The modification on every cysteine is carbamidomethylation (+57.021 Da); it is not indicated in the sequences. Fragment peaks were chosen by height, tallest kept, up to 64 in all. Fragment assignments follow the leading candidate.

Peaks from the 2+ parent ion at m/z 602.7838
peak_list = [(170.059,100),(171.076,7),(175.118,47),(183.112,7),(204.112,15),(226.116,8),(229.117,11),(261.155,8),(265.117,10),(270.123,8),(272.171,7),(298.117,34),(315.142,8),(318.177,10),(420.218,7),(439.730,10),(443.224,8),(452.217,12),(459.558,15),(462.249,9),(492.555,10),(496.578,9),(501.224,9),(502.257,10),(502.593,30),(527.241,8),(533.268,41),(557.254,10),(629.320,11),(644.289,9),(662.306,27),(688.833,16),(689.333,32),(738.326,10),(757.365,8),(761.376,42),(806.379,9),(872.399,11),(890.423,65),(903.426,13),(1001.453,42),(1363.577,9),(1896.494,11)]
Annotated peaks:
y2 +NK	261.155
y3 +G	318.177
y6 +GSA	533.268
y7 +E	662.306
y8 +V	761.376
y9 +E	890.423
b2 +WQ	315.142
y7-H2O	644.289
y9-H2O	872.399
y10-NH3	1001.453
y10-NH3^2	501.224
b2-NH3	298.117
Interpretation: WQEVEGSAGNK
Match probability: 99%
Lower-ranked matches: n/a
Monoisotopic mass: 1203.5520 Da
Precursor mass error: +0.9 ppm
Explained intensity: 39%
Protein match: Translocon Sec61/SecY plug domain-containing protein (PTTT1_LOCUS49329, A0A8J9TY74)
Residues: 300-310
Species: Phaeodactylum tricornutum
Measured neutral mass: 1203.553 Da
Stretches of unproven order: W1-Q2, G6-A8, N10-K11

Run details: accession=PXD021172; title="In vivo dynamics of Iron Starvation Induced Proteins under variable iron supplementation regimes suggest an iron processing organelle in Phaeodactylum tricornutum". Organism(s): Phaeodactylum tricornutum. Recorded for this sample: material: cells. The sample was digested using trypsin. Acquisition instrument: Q Exactive Plus.